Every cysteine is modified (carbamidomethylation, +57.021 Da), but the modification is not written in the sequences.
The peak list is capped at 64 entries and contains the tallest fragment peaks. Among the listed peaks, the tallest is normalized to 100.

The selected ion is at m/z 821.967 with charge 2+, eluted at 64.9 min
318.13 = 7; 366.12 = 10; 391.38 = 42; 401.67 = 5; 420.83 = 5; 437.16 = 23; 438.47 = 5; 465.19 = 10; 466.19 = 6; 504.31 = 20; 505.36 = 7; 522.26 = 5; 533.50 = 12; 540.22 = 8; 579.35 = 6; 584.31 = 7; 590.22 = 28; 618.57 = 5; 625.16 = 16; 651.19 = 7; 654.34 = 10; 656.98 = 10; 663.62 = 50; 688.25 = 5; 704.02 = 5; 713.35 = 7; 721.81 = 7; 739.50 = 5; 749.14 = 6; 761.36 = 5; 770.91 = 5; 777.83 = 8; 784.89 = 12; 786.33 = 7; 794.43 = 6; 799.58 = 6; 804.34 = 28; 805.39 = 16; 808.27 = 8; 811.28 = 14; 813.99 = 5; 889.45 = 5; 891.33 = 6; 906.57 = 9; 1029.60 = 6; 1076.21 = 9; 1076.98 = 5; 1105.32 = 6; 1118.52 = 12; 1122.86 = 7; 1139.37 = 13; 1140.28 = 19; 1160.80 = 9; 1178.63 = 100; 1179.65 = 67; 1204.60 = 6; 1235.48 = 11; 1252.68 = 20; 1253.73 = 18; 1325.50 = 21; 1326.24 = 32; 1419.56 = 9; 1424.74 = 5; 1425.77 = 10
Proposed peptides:
- FAVFPTYSLILPFK (90%)
Mods: none | Chemical formula: C85H123N15O18 | Calculated mass: 1641.9171 Da | Intensity explained: 54% | Bonds covered: 5 of 13 | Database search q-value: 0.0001 | Order not fixed by the main ion series: F1-A2, P5-I10, P12-K14
What each peak is: 318.13 -> b3; 391.38 -> y3; 437.16 -> a4; 465.19 -> b4; 504.31 -> y4; 505.36 -> y4+i; 590.22 -> y10^2; 654.34 -> y11-18^2; 663.62 -> y11^2 or b6; 799.58 -> y7-18; 808.27 -> b7-18; 1139.37 -> b10; 1160.80 -> y10-18; 1178.63 -> y10; 1179.65 -> y10+i; 1252.68 -> b11; 1253.73 -> b11+i; 1325.50 -> y11; 1424.74 -> y12

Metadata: This sample is of Verticillium longisporum origin. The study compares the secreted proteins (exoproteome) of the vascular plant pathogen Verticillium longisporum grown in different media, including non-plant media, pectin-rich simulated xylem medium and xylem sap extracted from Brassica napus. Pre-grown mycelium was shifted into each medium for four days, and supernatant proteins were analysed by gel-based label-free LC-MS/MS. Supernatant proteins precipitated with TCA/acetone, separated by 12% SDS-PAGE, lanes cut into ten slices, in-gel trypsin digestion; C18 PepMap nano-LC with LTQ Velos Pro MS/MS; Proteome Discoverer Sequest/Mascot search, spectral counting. Sample conditions: strain: Vl43; material: culture supernatant (exoproteome); medium: simulated xylem medium; time: 4 days in test medium after 4 days pre-culture. The proteins were cleaved with trypsin. Fragmentation: CID; instrument: LTQ Orbitrap Velos. Fragment masses are of low resolution, good to about 0.5 m/z.